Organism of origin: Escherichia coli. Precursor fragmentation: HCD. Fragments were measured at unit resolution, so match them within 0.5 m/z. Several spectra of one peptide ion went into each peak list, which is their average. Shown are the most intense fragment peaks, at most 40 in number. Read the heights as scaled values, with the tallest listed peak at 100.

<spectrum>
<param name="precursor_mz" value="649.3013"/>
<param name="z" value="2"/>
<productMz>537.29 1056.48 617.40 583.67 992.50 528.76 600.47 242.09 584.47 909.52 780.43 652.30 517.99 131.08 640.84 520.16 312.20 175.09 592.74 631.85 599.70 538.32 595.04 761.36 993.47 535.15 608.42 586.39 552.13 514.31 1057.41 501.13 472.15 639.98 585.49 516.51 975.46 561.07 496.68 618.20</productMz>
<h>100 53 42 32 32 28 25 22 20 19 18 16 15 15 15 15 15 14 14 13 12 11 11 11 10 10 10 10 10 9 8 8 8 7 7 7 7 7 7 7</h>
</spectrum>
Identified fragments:
537.29 → y4
1056.48 → y8
583.67 → y9-H2O 2+
528.76 → y8 2+
242.09 → b2
909.52 → y7
780.43 → y6
652.30 → y5
312.20 → y2
175.09 → y1
592.74 → y9 2+
538.32 → y4 isotope
761.36 → b6
1057.41 → y8 isotope
501.13 → b4-NH3
Best hit: LQM[Oxidation]EQDPQHR (99%)
PTMs: oxidation on M3
Monoisotopic mass: 1296.5881 Da
Explained intensity: 53%
Cleavages seen: 8 of 9
Protein match: Protein AsmA (asmA, P28249)
Location: 174-183